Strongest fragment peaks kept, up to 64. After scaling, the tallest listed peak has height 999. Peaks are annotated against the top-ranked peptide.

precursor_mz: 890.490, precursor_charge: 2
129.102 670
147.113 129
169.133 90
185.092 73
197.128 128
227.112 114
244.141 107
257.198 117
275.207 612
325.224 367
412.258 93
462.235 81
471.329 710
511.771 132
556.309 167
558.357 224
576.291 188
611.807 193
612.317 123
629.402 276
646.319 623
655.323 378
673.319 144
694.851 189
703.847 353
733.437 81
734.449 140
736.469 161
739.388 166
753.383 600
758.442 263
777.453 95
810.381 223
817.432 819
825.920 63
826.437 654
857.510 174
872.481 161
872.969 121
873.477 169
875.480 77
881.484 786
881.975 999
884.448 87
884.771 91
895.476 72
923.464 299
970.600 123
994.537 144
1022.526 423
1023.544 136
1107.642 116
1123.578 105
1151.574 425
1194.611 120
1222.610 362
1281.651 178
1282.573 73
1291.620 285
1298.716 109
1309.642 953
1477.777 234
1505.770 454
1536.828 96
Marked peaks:
y1: 147.11
y2: 275.21
y4: 471.33
y5: 558.36
y6: 629.40
y7: 758.44
y8: 857.51
y9: 970.60
y10: 1107.64
y13: 1536.83
b2: 244.14
b5: 673.32
b6: 810.38
b7: 923.46
b7^2: 462.24
b8: 1022.53
b8^2: 511.77
b9: 1151.57
b9^2: 576.29
b10: 1222.61
b10^2: 611.81
b11: 1309.64
b11^2: 655.32
b12^2: 703.85
b13: 1505.77
b13^2: 753.38
b14^2: 817.43
y1-18: 129.10
y2-18: 257.20
b2-17: 227.11
b11-18: 1291.62
b11-18^2: 646.32
b12-18^2: 694.85
a8: 994.54
a9: 1123.58
a10: 1194.61
a11: 1281.65
a13: 1477.78
parent-18^2: 881.48
parent-17^2: 881.98
internal-PV-28: 169.13
internal-SP: 185.09
internal-PV: 197.13
internal-PVK: 325.22
internal-SPVK: 412.26
Proposed sequence: SRWGWHLVEASPVKK
Estimated probability: 0.75
Next best: SRWGWHIVEASPVKK (0.20)

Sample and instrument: The sample comes from Akkermansia muciniphila ATCC BAA-835. Conditions of this sample: strain: MucT (ATCC BAA-835); material: cells; medium: basal medium; treatment: vehicle control; time: 12 h. Peptides were produced with trypsin as the protease. Tandem mass spectra were obtained on Orbitrap Exploris 480 by means of HCD fragmentation.